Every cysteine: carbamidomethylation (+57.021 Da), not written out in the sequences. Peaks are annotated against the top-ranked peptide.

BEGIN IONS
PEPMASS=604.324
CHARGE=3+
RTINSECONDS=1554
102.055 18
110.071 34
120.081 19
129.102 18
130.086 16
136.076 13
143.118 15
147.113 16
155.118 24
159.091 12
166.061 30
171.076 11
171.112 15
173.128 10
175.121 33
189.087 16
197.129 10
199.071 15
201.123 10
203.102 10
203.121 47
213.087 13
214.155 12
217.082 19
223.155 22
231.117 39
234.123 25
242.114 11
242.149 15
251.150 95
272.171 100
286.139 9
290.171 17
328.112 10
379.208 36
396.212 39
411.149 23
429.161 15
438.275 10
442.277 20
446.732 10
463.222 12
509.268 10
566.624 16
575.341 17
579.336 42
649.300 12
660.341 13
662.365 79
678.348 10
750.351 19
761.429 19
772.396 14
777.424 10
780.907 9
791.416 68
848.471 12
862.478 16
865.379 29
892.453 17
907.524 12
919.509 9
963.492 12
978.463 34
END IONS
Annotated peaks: {"imm(H)": 110.07, "y1": 175.12, "a2": 223.16, "b2": 251.15, "GLD internal": 286.14, "y5++": 290.17, "b3": 379.21, "y7++": 396.21, "y4": 442.28, "y8++": 446.73, "y10-NH3++": 509.27, "y16+++": 566.62, "y5": 579.34, "y13++": 660.34, "y15-NH3++": 772.40, "b7": 777.42, "y15++": 780.91, "y7": 791.42, "b8": 848.47, "y8": 892.45, "b9": 919.51, "y9": 963.49}
Suggested sequence: LHQLGLDAATPDHGPIR
ID confidence: 99%
Chemical formula: C79H127N25O24; Theoretical neutral mass: 1809.9486 Da; Measured neutral mass: 1809.950 Da; Residues the ladder does not order: G5-D7, P11-D12, G14-I16
Probably co-isolated: VMIDTWSSNR (2+), giving b2 231.12, y4 463.22, y5 649.30, y6 750.35, y7 865.38, y8 978.46

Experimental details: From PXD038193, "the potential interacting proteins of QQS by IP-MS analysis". Sample species: Arabidopsis thaliana. Sample details: material: anthers; time: flower stage 12-15; genotype: QQS overexpression (35S:QQS-Flag); extract: anti-FLAG immunoprecipitation. Protease used: trypsin. Fragmentation was carried out by HCD, with LTQ as the instrument.